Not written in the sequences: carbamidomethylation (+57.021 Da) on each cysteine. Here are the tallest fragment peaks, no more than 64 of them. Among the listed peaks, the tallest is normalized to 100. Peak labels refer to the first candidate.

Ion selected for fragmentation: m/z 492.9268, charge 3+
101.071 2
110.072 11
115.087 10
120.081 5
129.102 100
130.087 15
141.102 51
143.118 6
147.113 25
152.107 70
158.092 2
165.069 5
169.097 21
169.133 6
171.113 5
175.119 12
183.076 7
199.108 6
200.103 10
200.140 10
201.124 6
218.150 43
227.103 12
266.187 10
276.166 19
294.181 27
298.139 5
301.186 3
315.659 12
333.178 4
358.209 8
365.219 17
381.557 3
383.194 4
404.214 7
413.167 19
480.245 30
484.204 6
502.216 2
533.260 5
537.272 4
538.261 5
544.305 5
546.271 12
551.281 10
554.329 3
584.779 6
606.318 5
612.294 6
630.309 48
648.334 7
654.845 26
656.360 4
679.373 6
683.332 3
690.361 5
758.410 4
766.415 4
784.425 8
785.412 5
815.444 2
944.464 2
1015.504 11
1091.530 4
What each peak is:
147.113  y1 +K
218.150  y2 +A
333.178  y3 +D
404.214  y4 +A
533.260  y5 +E
630.309  y6 +P
315.659  y6 2+
758.410  y7 +K
944.464  y9 +DA
1015.504  y10 +A
606.318  y11 2+ +K(+68.03)
654.845  y12 2+ +P
690.361  y13 2+ +A
169.097  b2 +PA
648.334  b6
129.102  y1-H2O
130.087  y1-NH3
200.140  y2-H2O
201.124  y2-NH3
612.294  y6-H2O
141.102  a2
298.139  internal PEA
365.219  internal APK(+68.03)
383.194  internal K(+68.03)AD
413.167  internal PEAD
480.245  internal PK(+68.03)AD
484.204  internal PEADA
551.281  internal PK(+68.03)ADA
679.373  internal PK(+68.03)ADAK
ID: PAPK(+68.03)ADAKPEADAK
Probability correct: 0.90
Modified residues: crotonylation on K4
Formula: C65H105N17O22
Monoisotopic mass: 1475.7620 Da
Error: -2.3 ppm
Cleavages seen: 13 of 13
Taxon: Escherichia coli
Order not shown by the fragments: none

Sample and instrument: The material is from Escherichia coli. Whole-cell protein digested with trypsin; crotonyl-lysine peptides enriched with anti-crotonyl resin; nanoLC on a 15 cm C18 column with a 40 min gradient; NSI Q Exactive Plus MS/MS. Experimental condition: material: whole-cell protein; genotype: wild type; extract: crotonyl-lysine peptide enrichment. Protease for the digest: trypsin. Acquired with HCD fragmentation.